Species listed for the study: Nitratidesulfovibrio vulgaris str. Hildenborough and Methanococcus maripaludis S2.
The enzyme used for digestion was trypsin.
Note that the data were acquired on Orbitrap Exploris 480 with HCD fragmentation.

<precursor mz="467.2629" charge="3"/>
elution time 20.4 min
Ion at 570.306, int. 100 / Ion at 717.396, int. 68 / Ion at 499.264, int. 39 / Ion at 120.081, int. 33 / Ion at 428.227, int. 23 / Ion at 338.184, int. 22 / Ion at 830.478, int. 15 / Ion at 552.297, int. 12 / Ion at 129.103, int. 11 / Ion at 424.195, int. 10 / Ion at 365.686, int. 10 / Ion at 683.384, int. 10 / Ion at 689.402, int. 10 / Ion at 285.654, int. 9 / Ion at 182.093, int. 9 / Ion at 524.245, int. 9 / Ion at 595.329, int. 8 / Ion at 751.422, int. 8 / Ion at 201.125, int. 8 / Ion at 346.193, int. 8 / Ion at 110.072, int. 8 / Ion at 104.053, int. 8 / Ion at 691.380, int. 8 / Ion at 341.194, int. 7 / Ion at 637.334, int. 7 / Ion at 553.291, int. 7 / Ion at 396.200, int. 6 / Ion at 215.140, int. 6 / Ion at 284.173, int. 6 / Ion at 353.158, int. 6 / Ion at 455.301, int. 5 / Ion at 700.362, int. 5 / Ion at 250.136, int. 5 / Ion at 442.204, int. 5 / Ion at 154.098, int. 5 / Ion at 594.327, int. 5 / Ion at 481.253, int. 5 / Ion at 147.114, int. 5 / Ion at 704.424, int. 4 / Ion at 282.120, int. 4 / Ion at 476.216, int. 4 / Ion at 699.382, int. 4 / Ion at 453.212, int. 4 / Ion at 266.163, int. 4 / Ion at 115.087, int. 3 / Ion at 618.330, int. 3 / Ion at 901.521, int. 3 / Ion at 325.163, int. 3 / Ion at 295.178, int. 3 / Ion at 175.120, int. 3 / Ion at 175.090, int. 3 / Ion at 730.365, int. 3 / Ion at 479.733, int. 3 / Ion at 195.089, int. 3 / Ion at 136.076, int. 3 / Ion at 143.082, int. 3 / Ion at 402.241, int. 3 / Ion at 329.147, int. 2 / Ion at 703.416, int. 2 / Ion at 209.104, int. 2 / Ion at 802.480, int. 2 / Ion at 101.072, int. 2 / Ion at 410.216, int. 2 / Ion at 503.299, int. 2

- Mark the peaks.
  imm H = 110.072; internal-AA-CO = 115.087; imm F = 120.081; y(1)-H2O = 129.103; internal-AA = 143.082; y(1) = 147.114; internal-GH = 195.089; y(5)++ = 250.136; y(2)-H2O = 266.163; internal-SGH = 282.120; y(2) = 284.173; y(6)++ = 285.654; internal-NVD = 329.147; y(3) = 341.194; internal-ASGH = 353.158; y(4)-H2O = 410.216; y(4) = 428.227; b(4) = 455.301; internal-NVDF = 476.216; y(5)-H2O = 481.253; y(5) = 499.264; y(6)-H2O = 552.297; y(6) = 570.306; b(12)-H2O++ = 618.330; y(7) = 683.384; a(6) = 689.402; b(6)-H2O = 699.382; b(6) = 717.396; a(7) = 802.480; b(7) = 830.478; b(8) = 901.521

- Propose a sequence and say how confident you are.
  * KLNVDFIAASGHK - 0.99

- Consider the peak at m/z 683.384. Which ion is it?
  Assignment for m/z 683.384: y(7), i.e. the last 7 residues (IAASGHK), charge 1+.

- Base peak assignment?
  The ion at m/z 570.306 is y(6), corresponding to the last 6 residues (AASGHK), charge 1+.

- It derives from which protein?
  O-phospho-L-seryl-tRNA:Cys-tRNA synthase (MMP1240, Q6LXV6, Methanococcus maripaludis), residues 206 to 218.